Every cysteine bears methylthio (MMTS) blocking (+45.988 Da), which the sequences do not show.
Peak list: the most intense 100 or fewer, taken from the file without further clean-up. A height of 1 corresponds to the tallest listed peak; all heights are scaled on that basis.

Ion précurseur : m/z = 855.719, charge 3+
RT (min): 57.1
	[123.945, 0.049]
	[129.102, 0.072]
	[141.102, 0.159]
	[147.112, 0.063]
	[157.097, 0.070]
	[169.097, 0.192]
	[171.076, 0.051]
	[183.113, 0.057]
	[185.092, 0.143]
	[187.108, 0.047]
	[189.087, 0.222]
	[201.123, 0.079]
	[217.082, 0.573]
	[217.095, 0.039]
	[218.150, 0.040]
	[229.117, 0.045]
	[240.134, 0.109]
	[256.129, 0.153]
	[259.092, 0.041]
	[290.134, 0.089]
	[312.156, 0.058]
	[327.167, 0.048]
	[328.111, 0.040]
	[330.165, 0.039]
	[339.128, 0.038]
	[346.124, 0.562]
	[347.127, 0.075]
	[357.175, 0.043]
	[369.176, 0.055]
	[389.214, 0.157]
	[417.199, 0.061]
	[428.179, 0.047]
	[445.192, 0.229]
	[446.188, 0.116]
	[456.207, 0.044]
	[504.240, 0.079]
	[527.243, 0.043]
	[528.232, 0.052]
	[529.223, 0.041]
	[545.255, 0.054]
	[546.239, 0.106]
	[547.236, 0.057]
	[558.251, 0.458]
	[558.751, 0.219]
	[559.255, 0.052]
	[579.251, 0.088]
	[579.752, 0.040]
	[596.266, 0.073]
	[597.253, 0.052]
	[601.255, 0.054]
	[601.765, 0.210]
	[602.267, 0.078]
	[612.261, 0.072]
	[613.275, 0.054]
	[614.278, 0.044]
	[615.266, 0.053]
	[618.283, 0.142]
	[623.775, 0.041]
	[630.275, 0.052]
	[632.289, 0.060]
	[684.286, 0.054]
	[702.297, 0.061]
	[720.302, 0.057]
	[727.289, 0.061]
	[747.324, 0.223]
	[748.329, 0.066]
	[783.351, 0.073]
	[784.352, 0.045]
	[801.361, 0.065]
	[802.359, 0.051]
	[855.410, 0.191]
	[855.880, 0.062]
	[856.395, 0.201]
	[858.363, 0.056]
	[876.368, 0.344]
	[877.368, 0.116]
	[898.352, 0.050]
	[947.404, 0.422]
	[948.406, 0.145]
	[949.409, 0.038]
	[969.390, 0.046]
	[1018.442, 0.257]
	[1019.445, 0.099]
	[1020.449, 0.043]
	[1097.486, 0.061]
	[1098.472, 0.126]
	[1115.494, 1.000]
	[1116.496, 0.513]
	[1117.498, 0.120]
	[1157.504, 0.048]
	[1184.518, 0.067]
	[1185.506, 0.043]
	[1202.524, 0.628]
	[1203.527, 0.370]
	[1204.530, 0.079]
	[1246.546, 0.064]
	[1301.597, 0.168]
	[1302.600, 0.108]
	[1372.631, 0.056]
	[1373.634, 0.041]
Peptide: SEEVTSSVGDTTAVSPAAEENDGNAK (near certain)
Chemical formula: C102H165N29O48 | Matched intensity: 83% | Cleavages seen: 18 of 25 | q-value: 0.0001 | Observed mass: 2564.135 Da
Ion assignments: 129.10 y1-H2O, 141.10 internal PA-CO, 147.11 y1, 157.10 internal VG, 169.10 internal PA, 185.09 internal SP, 187.11 internal SV, 189.09 a2, 201.12 y2-NH3, 217.08 b2, 218.15 y2, 229.12 internal EV, 240.13 internal PAA, 256.13 internal SPA, 259.09 internal EE, 312.16 internal EVT-H2O, 327.17 internal SPAA, 328.11 b3-H2O, 330.17 internal EVT, 346.12 b3, 347.13 b3 isotope, 369.18 internal PAAE, 389.21 y4, 417.20 a4, 445.19 b4, 504.24 y5, 528.23 b5-H2O, 546.24 b5, 558.25 y11 2+, 558.75 y11 2+ isotope, 559.26 y11 2+ 2nd isotope, 601.26 y6-NH3, 601.77 y12 2+, 602.27 y12 2+ isotope, 612.26 internal PAAEEN, 615.27 b6-H2O, 618.28 y6, 702.30 b7-H2O, 720.30 b7, 747.32 y7, 748.33 y7 isotope, 801.36 b8-H2O, 802.36 b8-H2O isotope, 858.36 y8-H2O, 876.37 y8, 877.37 y8 isotope, 947.40 y9, 948.41 y9 isotope, 949.41 y9 2nd isotope, 1018.44 y10, 1019.45 y10 isotope, 1020.45 y10 2nd isotope, 1097.49 y11-H2O, 1098.47 y11-NH3, 1115.49 y11, 1116.50 y11 isotope, 1117.50 y11 2nd isotope, 1184.52 y12-H2O, 1185.51 y12-NH3, 1202.52 y12, 1203.53 y12 isotope, 1204.53 y12 2nd isotope, 1246.55 b13-H2O, 1301.60 y13, 1302.60 y13 isotope, 1372.63 y14, 1373.63 y14 isotope

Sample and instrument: Taxon: Marchantia polymorpha. Proteolytic enzyme: trypsin. Spectra from Orbitrap Exploris 480, fragmentation method HCD.